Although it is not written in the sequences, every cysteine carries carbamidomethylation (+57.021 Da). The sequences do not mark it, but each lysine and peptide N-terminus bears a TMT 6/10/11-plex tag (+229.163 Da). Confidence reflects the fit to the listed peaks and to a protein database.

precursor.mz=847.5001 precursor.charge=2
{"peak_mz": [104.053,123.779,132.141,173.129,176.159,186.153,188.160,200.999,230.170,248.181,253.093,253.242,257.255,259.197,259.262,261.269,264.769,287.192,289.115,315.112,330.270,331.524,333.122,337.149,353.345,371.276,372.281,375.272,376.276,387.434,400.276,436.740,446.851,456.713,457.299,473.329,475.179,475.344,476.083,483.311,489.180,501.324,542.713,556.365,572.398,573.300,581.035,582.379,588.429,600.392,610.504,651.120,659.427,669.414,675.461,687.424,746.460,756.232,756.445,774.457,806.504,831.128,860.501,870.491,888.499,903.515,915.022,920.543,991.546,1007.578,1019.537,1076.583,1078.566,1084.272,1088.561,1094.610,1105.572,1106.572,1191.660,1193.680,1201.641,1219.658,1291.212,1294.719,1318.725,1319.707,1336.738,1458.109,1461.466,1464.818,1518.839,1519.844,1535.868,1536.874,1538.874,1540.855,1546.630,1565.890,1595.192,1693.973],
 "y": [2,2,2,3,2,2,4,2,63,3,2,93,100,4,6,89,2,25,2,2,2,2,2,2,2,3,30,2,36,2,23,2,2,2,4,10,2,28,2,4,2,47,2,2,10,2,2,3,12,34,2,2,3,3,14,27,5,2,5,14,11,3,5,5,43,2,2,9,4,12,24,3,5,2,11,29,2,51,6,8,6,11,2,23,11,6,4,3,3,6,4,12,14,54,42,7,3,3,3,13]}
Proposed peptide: GITVSSNMSIVK, probability 99%
Chemical formula: C68[13C]8H134N16[15N]2O22S | Theoretical neutral mass: 1692.9850 Da | Precursor error: +0.4 ppm | Intensity explained: 55% | From protein: Na(+)/H(+) exchange regulatory cofactor NHE-RF1 (MGAL_10B090183, A0A8B6EU84) | Residues: 288-299 | Taxon: Mytilus galloprovincialis | Order not fixed by the main ion series: none
Ion assignments: 376.276: y(1), 475.344: y(2), 588.429: y(3), 675.461: y(4), 806.504: y(5), 920.543: y(6), 1007.578: y(7), 1094.610: y(8), 1193.680: y(9), 1294.719: y(10), 287.192: b(1), 400.276: b(2), 501.324: b(3), 600.392: b(4), 687.424: b(5), 774.457: b(6), 888.499: b(7), 1019.537: b(8), 1106.572: b(9), 1219.658: b(10), 1318.725: b(11), 903.515: y(6)-NH3, 483.311: b(3)-H2O, 582.379: b(4)-H2O, 669.414: b(5)-H2O, 756.445: b(6)-H2O, 870.491: b(7)-H2O, 1088.561: b(9)-H2O, 1201.641: b(10)-H2O, 259.197: a(1), 372.281: a(2), 473.329: a(3), 572.398: a(4), 659.427: a(5), 746.460: a(6), 860.501: a(7), 991.546: a(8), 1191.660: a(10), 289.115: int. SSN, 315.112: int. SNM-H2O, 333.122: int. SNM, 104.053: imm(M), 230.170: whole tag

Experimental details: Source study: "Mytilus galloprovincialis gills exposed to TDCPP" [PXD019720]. Taxonomy: Mytilus galloprovincialis. Conditions of this sample: run type: fraction series; material: gills; mixed conditions: control, solvent control (acetone) and TDCPP 10 µg/L at 7 and 28 days; extract: high pH reversed-phase peptide fraction; fraction: fraction 7. The digest was prepared with trypsin. Instrument: LTQ Orbitrap Elite.